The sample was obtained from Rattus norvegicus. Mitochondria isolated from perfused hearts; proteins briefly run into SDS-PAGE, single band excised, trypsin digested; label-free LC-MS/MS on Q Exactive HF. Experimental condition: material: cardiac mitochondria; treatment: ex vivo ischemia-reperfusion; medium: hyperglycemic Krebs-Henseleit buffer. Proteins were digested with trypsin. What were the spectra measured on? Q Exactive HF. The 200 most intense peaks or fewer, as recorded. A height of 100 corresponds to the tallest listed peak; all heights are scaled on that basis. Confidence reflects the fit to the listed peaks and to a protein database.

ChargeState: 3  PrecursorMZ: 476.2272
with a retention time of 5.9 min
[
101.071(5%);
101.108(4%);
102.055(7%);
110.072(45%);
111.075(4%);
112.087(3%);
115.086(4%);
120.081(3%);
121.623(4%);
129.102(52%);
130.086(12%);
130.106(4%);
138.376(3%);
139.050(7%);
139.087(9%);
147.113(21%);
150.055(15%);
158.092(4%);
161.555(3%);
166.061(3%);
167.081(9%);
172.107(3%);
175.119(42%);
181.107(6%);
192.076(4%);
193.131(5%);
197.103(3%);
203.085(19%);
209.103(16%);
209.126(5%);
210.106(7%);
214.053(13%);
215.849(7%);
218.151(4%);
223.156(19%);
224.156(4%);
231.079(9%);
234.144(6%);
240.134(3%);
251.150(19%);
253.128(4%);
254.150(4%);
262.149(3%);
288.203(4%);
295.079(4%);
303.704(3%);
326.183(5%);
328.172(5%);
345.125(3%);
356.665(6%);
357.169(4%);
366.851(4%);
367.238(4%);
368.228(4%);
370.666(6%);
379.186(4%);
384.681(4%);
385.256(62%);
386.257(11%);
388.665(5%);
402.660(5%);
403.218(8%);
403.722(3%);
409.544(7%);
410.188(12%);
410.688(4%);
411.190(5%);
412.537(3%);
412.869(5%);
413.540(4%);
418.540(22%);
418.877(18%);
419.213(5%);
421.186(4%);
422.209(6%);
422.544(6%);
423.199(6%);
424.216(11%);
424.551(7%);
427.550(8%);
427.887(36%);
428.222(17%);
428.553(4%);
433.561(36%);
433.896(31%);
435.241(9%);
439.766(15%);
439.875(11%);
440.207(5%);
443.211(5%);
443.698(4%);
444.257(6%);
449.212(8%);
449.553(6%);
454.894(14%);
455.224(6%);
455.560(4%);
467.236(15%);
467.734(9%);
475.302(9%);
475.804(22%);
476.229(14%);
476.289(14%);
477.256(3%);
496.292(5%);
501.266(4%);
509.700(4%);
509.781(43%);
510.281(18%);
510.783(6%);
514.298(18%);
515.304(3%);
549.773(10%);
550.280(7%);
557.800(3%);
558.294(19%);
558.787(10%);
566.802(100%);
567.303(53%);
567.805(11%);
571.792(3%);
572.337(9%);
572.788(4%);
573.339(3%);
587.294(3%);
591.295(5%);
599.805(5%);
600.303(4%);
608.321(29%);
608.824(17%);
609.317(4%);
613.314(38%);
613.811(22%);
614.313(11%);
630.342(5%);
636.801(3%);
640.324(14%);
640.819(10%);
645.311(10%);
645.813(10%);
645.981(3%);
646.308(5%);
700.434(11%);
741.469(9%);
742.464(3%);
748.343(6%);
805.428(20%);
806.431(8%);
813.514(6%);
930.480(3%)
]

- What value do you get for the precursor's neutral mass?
  1425.660 Da, from (m/z − 1.00728) × 3.

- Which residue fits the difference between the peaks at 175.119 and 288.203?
  Taking the difference yields 113.084, in agreement with leucine or isoleucine (L/I), residue mass 113.084.

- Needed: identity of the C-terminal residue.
  Arginine, i.e. R.

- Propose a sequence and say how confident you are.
  M[+15.9949]M[+15.9949]NGRPGHEPLR [firm, 99%]

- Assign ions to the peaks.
    102.055 E immonium
  110.072 H immonium
  111.075 H immonium isotope
  112.087 R-NH3 immonium
  158.092 y1-NH3
  175.119 y1
  193.131 y3++
  231.079 b2-CH4SO
  288.203 y2
  295.079 b2
  326.183 y5++
  328.172 internal NGR
  345.125 b3-CH4SO
  368.228 y3-NH3
  385.256 y3
  386.257 y3 isotope
  388.665 b7++
  403.218 y7++
  403.722 y7++ isotope
  421.186 internal PGHE
  454.894 parent-CH4SO+++
  455.224 parent-CH4SO+++ isotope
  455.560 parent-CH4SO+++ 2nd isotope
  476.229 parent+++
  496.292 y4-H2O
  501.266 y9-NH3++
  509.781 y9++
  510.281 y9++ isotope
  510.783 y9++ 2nd isotope
  514.298 y4
  515.304 y4 isotope
  557.800 y10-H2O++
  558.294 y10-NH3++
  566.802 y10++
  567.303 y10++ isotope
  567.805 y10++ 2nd isotope
  608.321 y11-CH4SO++
  608.824 y11-CH4SO++ isotope
  640.324 y11++
  805.428 y7
  806.431 y7 isotope

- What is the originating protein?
  NADH dehydrogenase [ubiquinone] 1 subunit C2 (Ndufc2, A6I691), residues 1 to 12.

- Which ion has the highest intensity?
  mz=566.802; ion=y10++; description=the last 10 residues (NGRPGHEPLR), charge 2+

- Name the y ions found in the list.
  y1, y2, y3, y4, y5, y7, y9, y10 and y11.